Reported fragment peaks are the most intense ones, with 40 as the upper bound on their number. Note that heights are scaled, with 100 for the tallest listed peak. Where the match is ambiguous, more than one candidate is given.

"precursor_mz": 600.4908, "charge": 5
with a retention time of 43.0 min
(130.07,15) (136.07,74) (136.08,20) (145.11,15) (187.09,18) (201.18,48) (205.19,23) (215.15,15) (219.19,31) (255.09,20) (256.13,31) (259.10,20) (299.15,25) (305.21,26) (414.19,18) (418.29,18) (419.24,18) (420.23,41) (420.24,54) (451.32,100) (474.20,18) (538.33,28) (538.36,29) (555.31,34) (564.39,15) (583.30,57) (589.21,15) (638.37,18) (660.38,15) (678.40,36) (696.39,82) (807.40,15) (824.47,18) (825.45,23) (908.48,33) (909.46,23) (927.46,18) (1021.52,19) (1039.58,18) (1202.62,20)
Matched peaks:
imm(Y): 136.07
tag ion: 305.21
b1: 420.24
y1: 451.32
a2: 555.31
b2: 583.30
y4-H2O: 678.40
b3: 696.39
b4-H2O: 807.40
y6: 824.47
b5-H2O: 908.48
b6: 1039.58
b7: 1202.62
Sequences that fit: {"(itraq8)-DYLETLYYGEYMNSGAGAGTSK(itraq8)": "90%"}
Theoretical neutral mass: 2997.4527 Da
Mass error: -11.7 ppm
Share of listed intensity explained: 49%
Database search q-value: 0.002
Protein match: Pectinesterase (Ahy_A05g025042, A0A445D7V0)
Organism: Arachis hypogaea
Observed mass: 2997.418 Da
Order taken from the database: E4-L6, Y8-A16, G17-S21

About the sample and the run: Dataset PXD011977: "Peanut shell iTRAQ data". Derived from Arachis hypogaea. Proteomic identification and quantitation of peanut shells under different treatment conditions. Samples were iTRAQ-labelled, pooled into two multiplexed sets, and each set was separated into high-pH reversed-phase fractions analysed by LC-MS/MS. Recorded for this sample: run type: fraction series; material: shell; extract: high-pH reversed-phase peptide fraction; itraq channels: mixed treatment conditions. Protein digestion was performed with trypsin. Measured on TripleTOF 5600.